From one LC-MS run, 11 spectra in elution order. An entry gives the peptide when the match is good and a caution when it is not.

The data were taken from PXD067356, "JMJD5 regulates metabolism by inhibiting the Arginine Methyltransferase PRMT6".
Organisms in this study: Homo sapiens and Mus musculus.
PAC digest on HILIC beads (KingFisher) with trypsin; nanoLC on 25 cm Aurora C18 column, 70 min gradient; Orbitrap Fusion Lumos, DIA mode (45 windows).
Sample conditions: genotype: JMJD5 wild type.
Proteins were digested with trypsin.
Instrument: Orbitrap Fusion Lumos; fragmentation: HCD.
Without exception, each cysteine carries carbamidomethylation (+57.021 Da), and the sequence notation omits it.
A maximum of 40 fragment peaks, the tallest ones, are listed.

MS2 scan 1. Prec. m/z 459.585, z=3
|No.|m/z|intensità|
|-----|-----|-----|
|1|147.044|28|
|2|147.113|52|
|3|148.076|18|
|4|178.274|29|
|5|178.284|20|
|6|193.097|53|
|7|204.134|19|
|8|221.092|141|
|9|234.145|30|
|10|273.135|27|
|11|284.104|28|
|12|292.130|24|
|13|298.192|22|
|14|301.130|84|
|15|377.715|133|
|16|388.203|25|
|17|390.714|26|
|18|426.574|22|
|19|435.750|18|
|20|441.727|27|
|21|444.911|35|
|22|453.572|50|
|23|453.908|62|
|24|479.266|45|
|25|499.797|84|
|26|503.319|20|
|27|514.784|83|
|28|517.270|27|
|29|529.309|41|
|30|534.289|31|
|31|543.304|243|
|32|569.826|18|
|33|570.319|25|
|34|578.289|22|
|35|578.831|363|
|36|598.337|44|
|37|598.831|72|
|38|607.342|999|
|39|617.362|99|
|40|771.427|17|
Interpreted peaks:
m/z 607.342: y_12^2
m/z 578.831: y_11^2
m/z 221.092: b_2
m/z 499.797: y_9^2
m/z 598.831: y_12-NH3^2
m/z 453.908: precursor-NH3^3
m/z 193.097: a_2
m/z 147.113: y_1
m/z 598.337: y_12-H2O^2
m/z 529.309: y_4
m/z 570.319: y_11-NH3^2
m/z 292.130: b_3
m/z 569.826: y_11-H2O^2
Candidate peptides: {"YGASGGRAKPERK": "99%"}
Modifications: none
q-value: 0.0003

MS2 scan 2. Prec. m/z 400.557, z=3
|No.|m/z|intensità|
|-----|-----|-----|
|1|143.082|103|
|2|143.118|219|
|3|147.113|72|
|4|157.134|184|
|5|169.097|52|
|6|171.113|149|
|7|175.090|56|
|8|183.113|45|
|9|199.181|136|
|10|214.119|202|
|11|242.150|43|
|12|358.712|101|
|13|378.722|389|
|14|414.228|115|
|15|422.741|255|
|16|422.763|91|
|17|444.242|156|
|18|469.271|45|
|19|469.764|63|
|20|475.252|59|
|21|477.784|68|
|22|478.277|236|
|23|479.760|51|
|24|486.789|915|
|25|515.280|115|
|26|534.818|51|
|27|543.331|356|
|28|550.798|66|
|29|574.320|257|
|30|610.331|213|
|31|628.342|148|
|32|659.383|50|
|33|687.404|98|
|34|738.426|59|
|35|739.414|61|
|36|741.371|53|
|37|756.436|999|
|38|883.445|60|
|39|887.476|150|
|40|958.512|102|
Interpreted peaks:
m/z 756.436: y_7
m/z 378.722: y_7^2
m/z 143.118: a_2
m/z 610.331: int(PVRAAD)
m/z 214.119: int(AAA)
m/z 444.242: y_8^2
m/z 887.476: y_8
m/z 171.113: b_2
m/z 515.280: y_10^2
m/z 143.082: int(AA)
m/z 958.512: y_9
m/z 147.113: y_1
m/z 550.798: y_11^2
m/z 469.764: b_10^2
m/z 739.414: y_7-NH3
m/z 738.426: y_7-H2O
m/z 479.760: y_9^2
m/z 659.383: y_6
m/z 242.150: b_3
Candidate peptides: {"VAAAMPVRAADK": "99%"}
Modifications: none
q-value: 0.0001

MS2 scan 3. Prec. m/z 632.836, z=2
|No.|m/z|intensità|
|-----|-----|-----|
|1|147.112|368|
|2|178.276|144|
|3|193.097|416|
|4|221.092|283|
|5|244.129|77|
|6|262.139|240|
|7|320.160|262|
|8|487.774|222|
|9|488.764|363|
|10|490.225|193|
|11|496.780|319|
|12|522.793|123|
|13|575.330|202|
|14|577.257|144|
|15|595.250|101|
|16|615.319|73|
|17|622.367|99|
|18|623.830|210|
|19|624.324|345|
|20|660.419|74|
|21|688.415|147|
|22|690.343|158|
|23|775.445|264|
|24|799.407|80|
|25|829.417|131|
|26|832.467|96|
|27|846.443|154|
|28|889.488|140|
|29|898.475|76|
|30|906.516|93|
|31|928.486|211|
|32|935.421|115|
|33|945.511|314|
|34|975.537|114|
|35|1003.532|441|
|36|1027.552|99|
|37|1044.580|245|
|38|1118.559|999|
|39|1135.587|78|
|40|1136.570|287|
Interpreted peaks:
m/z 1118.559: b_11
m/z 1003.532: b_10
m/z 193.097: a_2
m/z 147.112: y_1
m/z 624.324: precursor-NH3^2
m/z 945.511: y_9
m/z 221.092: b_2
m/z 775.445: b_7
m/z 320.160: b_3
m/z 1044.580: y_10
m/z 262.139: y_2
m/z 928.486: y_9-NH3
m/z 623.830: precursor-H2O^2
m/z 575.330: b_5
m/z 490.225: y_5
m/z 690.343: y_7
m/z 846.443: y_8
m/z 688.415: b_6
m/z 577.257: y_6
m/z 889.488: b_9
m/z 829.417: y_8-NH3
m/z 522.793: y_10^2
m/z 975.537: a_10
m/z 1027.552: y_10-NH3
m/z 832.467: b_8
m/z 244.129: y_2-H2O
m/z 660.419: a_6
Candidate peptides: {"GYVVRISGGNDK": "99%"}
Modifications: none
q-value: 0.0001

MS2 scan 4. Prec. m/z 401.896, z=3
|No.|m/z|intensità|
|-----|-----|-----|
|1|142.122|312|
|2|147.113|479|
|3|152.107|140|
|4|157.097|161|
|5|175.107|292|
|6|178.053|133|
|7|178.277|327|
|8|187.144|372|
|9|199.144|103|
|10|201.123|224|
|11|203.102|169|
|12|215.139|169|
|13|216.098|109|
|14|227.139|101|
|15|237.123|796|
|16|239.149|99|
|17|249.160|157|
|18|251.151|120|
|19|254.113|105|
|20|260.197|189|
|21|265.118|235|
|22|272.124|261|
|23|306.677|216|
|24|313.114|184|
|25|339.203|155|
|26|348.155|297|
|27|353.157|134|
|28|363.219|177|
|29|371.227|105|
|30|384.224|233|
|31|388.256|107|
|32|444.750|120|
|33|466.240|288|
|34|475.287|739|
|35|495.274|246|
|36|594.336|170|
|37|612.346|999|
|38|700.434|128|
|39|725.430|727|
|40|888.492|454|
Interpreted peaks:
m/z 612.346: y_5
m/z 237.123: int(TY-CO)
m/z 475.287: y_4
m/z 725.430: y_6
m/z 147.113: y_1
m/z 888.492: y_7
m/z 187.144: a_2
m/z 175.107: int(TT-CO)
m/z 466.240: int(LHSQ)
m/z 495.274: y_8^2
m/z 265.118: int(TY)
m/z 306.677: y_5^2
m/z 260.197: y_2
m/z 363.219: y_6^2
m/z 594.336: y_5-H2O
m/z 203.102: int(TT)
m/z 215.139: b_2
m/z 353.157: int(HSQ)
m/z 251.151: int(LH)
m/z 444.750: y_7^2
m/z 216.098: int(SQ)
m/z 388.256: y_3
m/z 371.227: y_3-NH3
Candidate peptides: {"LTTYLHSQLK": "99%"}
Modifications: none
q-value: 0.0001

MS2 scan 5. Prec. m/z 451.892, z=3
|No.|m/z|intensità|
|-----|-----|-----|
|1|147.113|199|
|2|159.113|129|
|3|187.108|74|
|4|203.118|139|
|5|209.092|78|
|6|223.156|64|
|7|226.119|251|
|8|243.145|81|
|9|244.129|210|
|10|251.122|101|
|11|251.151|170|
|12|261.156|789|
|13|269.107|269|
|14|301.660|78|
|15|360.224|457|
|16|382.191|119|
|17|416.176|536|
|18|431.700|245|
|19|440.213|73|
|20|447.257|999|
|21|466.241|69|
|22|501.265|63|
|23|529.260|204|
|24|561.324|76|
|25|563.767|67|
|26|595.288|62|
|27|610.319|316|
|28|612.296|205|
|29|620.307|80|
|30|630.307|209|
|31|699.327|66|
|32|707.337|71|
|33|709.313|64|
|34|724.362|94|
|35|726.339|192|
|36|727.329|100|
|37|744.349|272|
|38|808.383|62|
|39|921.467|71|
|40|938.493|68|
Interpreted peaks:
m/z 447.257: y_4
m/z 261.156: y_2
m/z 416.176: b_3
m/z 360.224: y_3
m/z 610.319: y_5
m/z 744.349: b_6
m/z 269.107: int(MH)
m/z 244.129: y_2-NH3
m/z 630.307: b_5
m/z 612.296: b_5-H2O
m/z 529.260: b_4
m/z 147.113: y_1
m/z 726.339: b_6-H2O
m/z 251.151: int(HL)
m/z 159.113: int(SV-CO)
m/z 382.191: int(MHL)
m/z 251.122: a_2
m/z 727.329: b_6-NH3
m/z 724.362: y_6
m/z 243.145: y_2-H2O
m/z 187.108: int(SV)
m/z 921.467: y_8-NH3
m/z 707.337: y_6-NH3
m/z 466.241: int(HLTN)
m/z 938.493: y_8
m/z 223.156: int(HL-CO)
m/z 501.265: a_4
m/z 808.383: y_7-NH3
Candidate peptides: {"FMHLTNYSVNK": "99%"}
Modifications: none
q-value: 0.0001

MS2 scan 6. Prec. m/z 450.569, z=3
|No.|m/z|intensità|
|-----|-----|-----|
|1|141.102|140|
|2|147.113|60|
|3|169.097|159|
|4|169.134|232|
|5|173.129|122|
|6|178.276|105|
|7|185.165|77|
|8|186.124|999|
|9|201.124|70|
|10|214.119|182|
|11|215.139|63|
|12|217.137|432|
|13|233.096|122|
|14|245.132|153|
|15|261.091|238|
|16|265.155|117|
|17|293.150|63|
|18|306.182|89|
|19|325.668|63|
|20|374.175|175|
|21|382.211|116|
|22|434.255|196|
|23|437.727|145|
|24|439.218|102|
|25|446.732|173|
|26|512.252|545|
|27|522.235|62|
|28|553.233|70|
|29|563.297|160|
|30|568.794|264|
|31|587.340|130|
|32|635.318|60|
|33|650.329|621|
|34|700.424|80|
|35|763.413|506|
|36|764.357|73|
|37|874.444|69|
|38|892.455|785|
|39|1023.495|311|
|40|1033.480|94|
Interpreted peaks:
m/z 186.124: a_2
m/z 892.455: y_7
m/z 650.329: y_5
m/z 512.252: y_8^2
m/z 763.413: y_6
m/z 217.137: int(IM-CO)
m/z 1023.495: y_8
m/z 568.794: y_9^2
m/z 261.091: int(ME)
m/z 434.255: y_3
m/z 214.119: b_2
m/z 374.175: int(IME)
m/z 446.732: y_7^2
m/z 563.297: y_4
m/z 245.132: int(IM)
m/z 437.727: y_7-H2O^2
m/z 233.096: int(ME-CO)
m/z 173.129: int(LS-CO)
m/z 382.211: y_6^2
m/z 201.124: int(LS)
m/z 874.444: y_7-H2O
m/z 325.668: y_5^2
m/z 147.113: y_1
Candidate peptides: {"NVIMELSEMRK": "99%"}
Modifications: none
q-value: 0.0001

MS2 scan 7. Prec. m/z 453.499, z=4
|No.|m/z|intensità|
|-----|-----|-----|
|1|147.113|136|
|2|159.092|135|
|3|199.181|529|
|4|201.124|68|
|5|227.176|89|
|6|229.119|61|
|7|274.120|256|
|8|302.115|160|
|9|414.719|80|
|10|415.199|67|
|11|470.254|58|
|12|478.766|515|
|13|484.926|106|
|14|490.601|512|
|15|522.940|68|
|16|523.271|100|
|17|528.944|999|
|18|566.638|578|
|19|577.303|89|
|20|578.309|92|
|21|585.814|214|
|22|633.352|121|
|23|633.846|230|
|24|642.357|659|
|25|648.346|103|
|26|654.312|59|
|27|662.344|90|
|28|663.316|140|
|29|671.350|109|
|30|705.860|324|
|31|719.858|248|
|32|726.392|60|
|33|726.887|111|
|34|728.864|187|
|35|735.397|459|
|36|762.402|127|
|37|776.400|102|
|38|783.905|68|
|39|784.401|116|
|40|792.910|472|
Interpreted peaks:
m/z 528.944: y_12^3
m/z 642.357: y_10^2
m/z 566.638: y_13^3
m/z 199.181: a_2
m/z 478.766: y_7^2
m/z 490.601: y_11^3
m/z 792.910: y_12^2
m/z 735.397: y_11^2
m/z 274.120: int(DW-CO)
m/z 633.846: y_10-NH3^2
m/z 585.814: y_9^2
m/z 302.115: int(DW)
m/z 147.113: y_1
m/z 159.092: immonium W
m/z 633.352: y_10-H2O^2
m/z 784.401: y_12-NH3^2
m/z 726.887: y_11-NH3^2
m/z 776.400: b_12^2
m/z 577.303: y_9-NH3^2
m/z 227.176: b_2
m/z 783.905: y_12-H2O^2
m/z 201.124: int(SL)
m/z 415.199: int(LDW)
m/z 229.119: int(LD)
m/z 726.392: y_11-H2O^2
m/z 470.254: y_7-NH3^2
Candidate peptides: {"LLDWLVDRRHCSLK": "99%"}
Modifications: only the fixed ones
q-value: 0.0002

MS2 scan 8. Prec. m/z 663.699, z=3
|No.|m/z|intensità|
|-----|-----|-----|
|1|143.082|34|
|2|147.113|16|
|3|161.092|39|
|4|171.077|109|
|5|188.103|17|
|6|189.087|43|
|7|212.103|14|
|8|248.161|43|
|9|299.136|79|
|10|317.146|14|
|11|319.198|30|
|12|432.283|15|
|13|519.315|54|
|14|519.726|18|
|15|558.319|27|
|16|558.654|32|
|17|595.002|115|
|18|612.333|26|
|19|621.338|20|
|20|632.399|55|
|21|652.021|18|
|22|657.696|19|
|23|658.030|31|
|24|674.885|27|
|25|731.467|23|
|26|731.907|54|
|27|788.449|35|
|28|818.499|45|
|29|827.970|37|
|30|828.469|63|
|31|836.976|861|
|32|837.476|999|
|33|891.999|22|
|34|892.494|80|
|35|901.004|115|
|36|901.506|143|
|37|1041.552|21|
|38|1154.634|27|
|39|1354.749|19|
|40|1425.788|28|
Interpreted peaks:
m/z 837.476: y_15^2+i
m/z 836.976: y_15^2
m/z 901.506: y_16^2+i
m/z 901.004: y_16^2
m/z 171.077: b_2-H2O
m/z 892.494: y_16-NH3^2
m/z 299.136: b_3-H2O
m/z 828.469: y_15-NH3^2
m/z 632.399: y_6
m/z 519.315: y_5
m/z 731.907: y_13^2
m/z 818.499: y_8
m/z 189.087: b_2
m/z 248.161: y_2
m/z 161.092: a_2
m/z 827.970: y_15-H2O^2
m/z 788.449: y_14^2
m/z 558.654: y_15^3+i
m/z 658.030: precursor-NH3^3
m/z 319.198: y_3
m/z 674.885: y_12^2
m/z 558.319: y_15^3
m/z 731.467: y_7
m/z 891.999: y_16-H2O^2
m/z 657.696: precursor-H2O^3
m/z 147.113: y_1
m/z 432.283: y_4
m/z 317.146: b_3
Candidate peptides: {"STQPLNTRCLSVISLATK": "99%"}
Modifications: only the fixed ones
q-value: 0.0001

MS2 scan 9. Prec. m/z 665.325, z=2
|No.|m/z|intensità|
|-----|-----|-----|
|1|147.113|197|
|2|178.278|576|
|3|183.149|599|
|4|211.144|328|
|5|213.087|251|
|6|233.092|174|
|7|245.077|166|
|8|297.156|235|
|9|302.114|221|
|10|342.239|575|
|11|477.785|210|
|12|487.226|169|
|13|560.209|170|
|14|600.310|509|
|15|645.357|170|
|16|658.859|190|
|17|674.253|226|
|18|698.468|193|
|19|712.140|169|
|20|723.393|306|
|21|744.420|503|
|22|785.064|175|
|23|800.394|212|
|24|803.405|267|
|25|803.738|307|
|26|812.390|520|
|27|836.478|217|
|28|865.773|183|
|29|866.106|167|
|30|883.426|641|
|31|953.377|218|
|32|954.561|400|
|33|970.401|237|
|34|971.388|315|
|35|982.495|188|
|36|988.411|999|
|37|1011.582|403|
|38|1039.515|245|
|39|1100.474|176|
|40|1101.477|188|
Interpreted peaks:
m/z 988.411: b_10
m/z 883.426: y_8-H2O
m/z 342.239: y_3
m/z 971.388: b_10-NH3
m/z 970.401: b_10-H2O
m/z 297.156: b_4-H2O
m/z 487.226: int(SVNW)
Candidate peptides: {"GASVNWNGSDPIL": "60%"}

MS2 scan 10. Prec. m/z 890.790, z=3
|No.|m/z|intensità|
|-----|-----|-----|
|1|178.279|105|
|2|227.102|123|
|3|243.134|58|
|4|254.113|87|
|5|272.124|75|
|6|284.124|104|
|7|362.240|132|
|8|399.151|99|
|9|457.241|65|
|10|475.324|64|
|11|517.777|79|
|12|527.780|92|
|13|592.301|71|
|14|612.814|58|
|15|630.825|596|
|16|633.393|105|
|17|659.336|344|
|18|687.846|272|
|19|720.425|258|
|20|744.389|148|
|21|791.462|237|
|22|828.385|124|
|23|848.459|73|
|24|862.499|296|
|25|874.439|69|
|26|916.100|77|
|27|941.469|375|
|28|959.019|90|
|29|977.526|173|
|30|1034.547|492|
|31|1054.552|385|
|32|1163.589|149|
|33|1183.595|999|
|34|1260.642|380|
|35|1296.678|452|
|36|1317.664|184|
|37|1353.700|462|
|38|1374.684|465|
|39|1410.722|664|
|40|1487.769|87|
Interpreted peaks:
m/z 1183.595: b_11
m/z 1410.722: b_14
m/z 630.825: y_13^2
m/z 1034.547: y_11
m/z 1374.684: y_15
m/z 1353.700: b_13
m/z 1296.678: b_12
m/z 1054.552: b_10
m/z 1260.642: y_13
m/z 941.469: b_9
m/z 659.336: y_14^2
m/z 862.499: y_9
m/z 687.846: y_15^2
m/z 720.425: y_7
m/z 791.462: y_8
m/z 1317.664: y_14
m/z 977.526: y_10
m/z 1163.589: y_12
m/z 744.389: y_16^2
m/z 362.240: y_3
m/z 828.385: b_8
m/z 227.102: int(PE)
m/z 633.393: y_6
m/z 284.124: int(GPE)
m/z 399.151: int(PEGD)
m/z 527.780: b_10^2
m/z 1487.769: y_16
m/z 254.113: b_3-H2O
m/z 517.777: y_11^2
m/z 272.124: b_3
m/z 592.301: b_11^2
m/z 475.324: y_4
m/z 243.134: int(LE)
Candidate peptides: {"(ac)-ATGADVRDILELGGPEGDAASGTISKK": "99%"}
Modifications: acetylation on the N-terminus
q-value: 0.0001

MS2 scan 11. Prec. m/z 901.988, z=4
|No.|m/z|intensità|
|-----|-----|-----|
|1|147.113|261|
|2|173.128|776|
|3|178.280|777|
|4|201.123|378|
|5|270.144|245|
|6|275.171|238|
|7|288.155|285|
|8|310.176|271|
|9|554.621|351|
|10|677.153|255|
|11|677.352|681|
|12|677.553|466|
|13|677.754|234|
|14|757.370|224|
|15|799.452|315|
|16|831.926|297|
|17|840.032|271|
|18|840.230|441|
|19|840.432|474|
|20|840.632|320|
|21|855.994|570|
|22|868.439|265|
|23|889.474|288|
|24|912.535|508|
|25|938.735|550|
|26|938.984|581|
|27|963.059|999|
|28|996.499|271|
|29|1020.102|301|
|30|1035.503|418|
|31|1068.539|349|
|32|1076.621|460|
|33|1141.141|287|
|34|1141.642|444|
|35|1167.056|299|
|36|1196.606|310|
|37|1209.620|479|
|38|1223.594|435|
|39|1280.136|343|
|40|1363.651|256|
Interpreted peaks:
m/z 963.059: y_17^2
m/z 173.128: a_2
m/z 938.984: b_17-H2O^2
m/z 855.994: y_15^2
m/z 912.535: y_16^2
m/z 1076.621: y_19^2
m/z 1141.642: y_20^2+i
m/z 201.123: b_2
m/z 1068.539: b_10
m/z 799.452: y_14^2
m/z 1196.606: b_11
m/z 1141.141: y_20^2
m/z 288.155: b_3
m/z 147.113: y_1
m/z 270.144: b_3-H2O
m/z 275.171: y_3
Candidate peptides: {"SLSFPQHSLAQQENLTILQEQSQIQRVILGAK": "90%"}
Modifications: none
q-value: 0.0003